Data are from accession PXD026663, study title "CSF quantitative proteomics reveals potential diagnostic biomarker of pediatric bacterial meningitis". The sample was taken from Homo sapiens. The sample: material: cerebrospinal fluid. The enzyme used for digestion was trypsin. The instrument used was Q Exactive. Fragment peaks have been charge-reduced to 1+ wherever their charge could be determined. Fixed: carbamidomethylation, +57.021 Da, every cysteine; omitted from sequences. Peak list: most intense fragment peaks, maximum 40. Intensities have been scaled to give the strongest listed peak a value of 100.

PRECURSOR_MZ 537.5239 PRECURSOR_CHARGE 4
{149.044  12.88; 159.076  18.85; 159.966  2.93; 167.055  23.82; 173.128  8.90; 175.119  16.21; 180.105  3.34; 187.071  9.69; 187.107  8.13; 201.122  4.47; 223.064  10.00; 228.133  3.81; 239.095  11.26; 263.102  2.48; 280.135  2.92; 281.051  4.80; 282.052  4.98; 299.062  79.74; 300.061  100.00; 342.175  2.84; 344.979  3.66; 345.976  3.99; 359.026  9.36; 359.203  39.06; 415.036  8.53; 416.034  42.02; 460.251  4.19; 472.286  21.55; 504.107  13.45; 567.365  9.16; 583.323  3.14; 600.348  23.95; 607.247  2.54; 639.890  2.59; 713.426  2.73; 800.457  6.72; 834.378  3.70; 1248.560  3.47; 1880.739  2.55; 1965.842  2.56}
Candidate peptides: {"DAPDHQELNLDVSLQLPSR": "90%"}
Bond coverage: 8 of 18 | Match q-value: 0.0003 | Species: Homo sapiens
What each peak is:
359.203 y3
600.348 y5
472.286 y4
159.076 a2
175.119 y1
187.071 b2
800.457 y7
228.133 y4-NH3(2+)
1248.560 b11
180.105 y3(2+)
583.323 y5-NH3
342.175 y3-NH3
713.426 y6
607.247 internal PDHQE